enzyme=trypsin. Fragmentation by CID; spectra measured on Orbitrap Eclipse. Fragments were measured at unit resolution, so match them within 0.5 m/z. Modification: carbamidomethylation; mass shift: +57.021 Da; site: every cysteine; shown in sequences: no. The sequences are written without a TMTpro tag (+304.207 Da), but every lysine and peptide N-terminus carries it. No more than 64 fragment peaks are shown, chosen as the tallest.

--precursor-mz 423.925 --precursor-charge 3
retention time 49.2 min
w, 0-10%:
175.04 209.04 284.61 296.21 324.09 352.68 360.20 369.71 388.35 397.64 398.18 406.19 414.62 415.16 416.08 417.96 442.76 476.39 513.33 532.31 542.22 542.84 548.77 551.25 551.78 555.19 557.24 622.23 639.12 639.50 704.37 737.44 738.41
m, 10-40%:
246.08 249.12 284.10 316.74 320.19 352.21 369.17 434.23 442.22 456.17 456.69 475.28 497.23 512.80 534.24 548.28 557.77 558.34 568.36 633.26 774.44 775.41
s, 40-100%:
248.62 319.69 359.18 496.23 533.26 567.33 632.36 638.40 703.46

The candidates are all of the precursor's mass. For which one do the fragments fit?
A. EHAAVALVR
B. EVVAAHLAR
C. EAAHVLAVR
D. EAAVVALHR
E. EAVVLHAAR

Option B: EVVAAHLAR. Per candidate, the matched b and y ions number 5 for A, 19 for B, 4 for C, 6 for D and 9 for E.

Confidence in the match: very high
Interpreted peaks: 175.04 (y1) | 246.08 (y2) | 248.62 (y4++) | 284.10 (y5++) | 319.69 (y6++) | 352.21 (b4++) | 359.18 (y3) | 360.20 (y3 iso1) | 369.17 (y7++) | 406.19 (a1) | 417.96 (precursor-H2O+++) | 434.23 (b1) | 456.17 (b6++) | 496.23 (y4) | 497.23 (y4 iso1) | 512.80 (b7++) | 533.26 (b2) | 534.24 (b2 iso1) | 548.28 (b8++) | 567.33 (y5) | 568.36 (y5 iso1) | 632.36 (b3) | 633.26 (b3 iso1) | 638.40 (y6) | 703.46 (b4) | 704.37 (b4 iso1) | 737.44 (y7) | 738.41 (y7 iso1) | 774.44 (b5) | 775.41 (b5 iso1)